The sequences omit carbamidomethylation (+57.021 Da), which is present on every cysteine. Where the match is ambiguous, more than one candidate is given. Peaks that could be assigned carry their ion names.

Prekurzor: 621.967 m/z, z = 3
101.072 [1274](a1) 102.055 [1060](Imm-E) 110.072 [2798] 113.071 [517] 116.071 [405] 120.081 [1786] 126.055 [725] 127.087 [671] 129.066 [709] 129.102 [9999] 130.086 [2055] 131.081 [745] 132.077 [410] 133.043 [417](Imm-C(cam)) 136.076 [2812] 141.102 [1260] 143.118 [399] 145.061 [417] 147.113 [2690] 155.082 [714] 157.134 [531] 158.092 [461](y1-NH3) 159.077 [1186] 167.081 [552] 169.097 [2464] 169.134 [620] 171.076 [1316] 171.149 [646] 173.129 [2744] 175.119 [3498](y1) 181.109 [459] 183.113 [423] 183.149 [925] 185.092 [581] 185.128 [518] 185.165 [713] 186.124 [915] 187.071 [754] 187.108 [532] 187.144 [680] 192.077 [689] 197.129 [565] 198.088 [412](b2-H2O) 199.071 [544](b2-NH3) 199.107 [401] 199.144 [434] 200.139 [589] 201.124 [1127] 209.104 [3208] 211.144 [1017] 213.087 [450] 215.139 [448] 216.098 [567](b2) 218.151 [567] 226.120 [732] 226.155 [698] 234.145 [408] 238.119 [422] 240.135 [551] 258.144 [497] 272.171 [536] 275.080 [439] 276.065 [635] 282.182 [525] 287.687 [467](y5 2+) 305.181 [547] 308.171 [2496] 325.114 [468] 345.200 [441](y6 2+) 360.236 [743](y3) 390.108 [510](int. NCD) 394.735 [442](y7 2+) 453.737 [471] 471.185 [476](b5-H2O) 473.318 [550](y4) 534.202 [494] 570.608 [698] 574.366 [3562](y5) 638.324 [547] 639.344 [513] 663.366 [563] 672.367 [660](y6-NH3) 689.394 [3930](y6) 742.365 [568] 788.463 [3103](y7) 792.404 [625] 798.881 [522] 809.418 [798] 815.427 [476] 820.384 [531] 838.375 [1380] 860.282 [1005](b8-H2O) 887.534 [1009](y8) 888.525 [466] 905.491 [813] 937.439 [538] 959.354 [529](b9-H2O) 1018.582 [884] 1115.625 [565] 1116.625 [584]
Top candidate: QSSGENCDVVVN(deam)TLGKR (prob. 99%)
PTMs: deamidation on N12; Elemental formula: C74H126N24O30S; Matched intensity: 25%; Protein: Polymeric immunoglobulin receptor (PIGR, P01833); Residues: 273-289; Measured neutral mass: 1862.879 Da

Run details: Material from Homo sapiens was analysed. Tissue proteomics of breast adenocarcinoma biopsies was used to assess the functional state of cancer-associated fibroblasts by comparing tissue profiles with reference proteomes of primary mammary fibroblasts (quiescent, TGFβ- or IL-1β-treated) and a carcinoma cell line. This dataset holds the tumor-near tissue sections from three patients, cytoplasmic fractions, with repeat runs. Recorded for this sample: material: tumor-near breast tissue section; clinical group: breast adenocarcinoma; method: label-free LC-MS/MS, Q Exactive. The protease here was trypsin. Fragmentation = HCD.